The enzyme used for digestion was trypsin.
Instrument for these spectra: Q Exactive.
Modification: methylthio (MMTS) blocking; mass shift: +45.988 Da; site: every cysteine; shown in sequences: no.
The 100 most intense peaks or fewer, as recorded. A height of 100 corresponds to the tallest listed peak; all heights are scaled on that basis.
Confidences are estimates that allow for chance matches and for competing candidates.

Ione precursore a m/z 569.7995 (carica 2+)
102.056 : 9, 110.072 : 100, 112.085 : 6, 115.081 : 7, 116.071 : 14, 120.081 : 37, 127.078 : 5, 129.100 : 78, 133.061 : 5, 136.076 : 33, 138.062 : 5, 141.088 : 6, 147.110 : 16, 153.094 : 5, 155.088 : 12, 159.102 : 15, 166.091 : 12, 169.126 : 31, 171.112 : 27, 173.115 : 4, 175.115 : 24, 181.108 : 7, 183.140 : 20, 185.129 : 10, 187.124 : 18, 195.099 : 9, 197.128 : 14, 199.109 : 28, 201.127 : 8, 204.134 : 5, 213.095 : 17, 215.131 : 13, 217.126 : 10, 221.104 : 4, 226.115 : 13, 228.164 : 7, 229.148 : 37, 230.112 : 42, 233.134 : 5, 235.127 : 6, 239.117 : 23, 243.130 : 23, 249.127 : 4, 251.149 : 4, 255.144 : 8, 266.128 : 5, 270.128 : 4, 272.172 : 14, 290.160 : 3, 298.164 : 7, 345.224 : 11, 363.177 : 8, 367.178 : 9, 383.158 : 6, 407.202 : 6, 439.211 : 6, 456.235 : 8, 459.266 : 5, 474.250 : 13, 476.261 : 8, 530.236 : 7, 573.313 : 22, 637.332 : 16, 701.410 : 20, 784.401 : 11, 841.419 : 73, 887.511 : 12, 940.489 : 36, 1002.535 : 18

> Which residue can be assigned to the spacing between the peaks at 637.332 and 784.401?
Delta = 147.069; match: phenylalanine (F) (residue mass 147.068).

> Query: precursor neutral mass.
M = (m/z − 1.00728) × 2 = 1137.584 Da.

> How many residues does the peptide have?
A total of 10 residues.

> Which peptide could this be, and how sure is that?
TPVGFYELGR
Probability correct: 0.99

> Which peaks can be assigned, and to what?
mz,ion
841.419,y7
120.081,imm(F)
940.489,y8
136.076,imm(Y)
199.109,b2
171.112,a2
637.332,y5
784.401,y6
345.224,y3
102.056,imm(E)